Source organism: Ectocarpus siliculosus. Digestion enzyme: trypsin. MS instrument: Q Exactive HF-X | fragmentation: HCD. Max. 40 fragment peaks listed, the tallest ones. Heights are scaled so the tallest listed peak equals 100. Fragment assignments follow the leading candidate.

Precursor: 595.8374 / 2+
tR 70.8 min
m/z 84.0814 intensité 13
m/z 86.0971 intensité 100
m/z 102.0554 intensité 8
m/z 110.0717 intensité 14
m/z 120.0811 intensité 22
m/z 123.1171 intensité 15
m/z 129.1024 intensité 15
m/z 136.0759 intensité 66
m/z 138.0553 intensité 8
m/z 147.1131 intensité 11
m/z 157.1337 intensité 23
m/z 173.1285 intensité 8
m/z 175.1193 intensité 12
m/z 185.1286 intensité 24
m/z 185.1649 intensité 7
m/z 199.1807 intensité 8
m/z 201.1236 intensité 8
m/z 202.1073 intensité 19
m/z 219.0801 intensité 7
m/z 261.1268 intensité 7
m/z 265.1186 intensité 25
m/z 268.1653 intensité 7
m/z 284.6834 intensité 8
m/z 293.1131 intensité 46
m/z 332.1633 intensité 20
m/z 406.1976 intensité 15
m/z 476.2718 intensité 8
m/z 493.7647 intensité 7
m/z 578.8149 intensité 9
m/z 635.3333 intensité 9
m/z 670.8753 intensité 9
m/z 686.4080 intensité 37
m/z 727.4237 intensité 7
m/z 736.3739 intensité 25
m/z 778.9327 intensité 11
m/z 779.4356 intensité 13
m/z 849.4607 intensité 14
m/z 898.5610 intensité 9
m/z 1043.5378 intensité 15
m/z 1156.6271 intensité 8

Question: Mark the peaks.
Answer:
147.1131  y1
476.2718  y4
686.4080  y6
898.5610  y8
293.1131  b2
406.1976  b3
129.1024  y1-H2O
265.1186  a2
173.1285  int. LS-CO
201.1236  int. LS
84.0814  imm K-NH3
86.0971  imm L/I
102.0554  imm E
136.0759  imm Y

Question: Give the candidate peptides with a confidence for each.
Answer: {"YELVPLSELK": "99%"}
Probably mixed in: IAM[+15.9949]LAILGHITAQNFR (3+, m/z 595.67): y1 175.1193, b2 185.1286, b3 332.1633, y6 736.3739, y7 849.4607, y9 1043.5378, y10 1156.6271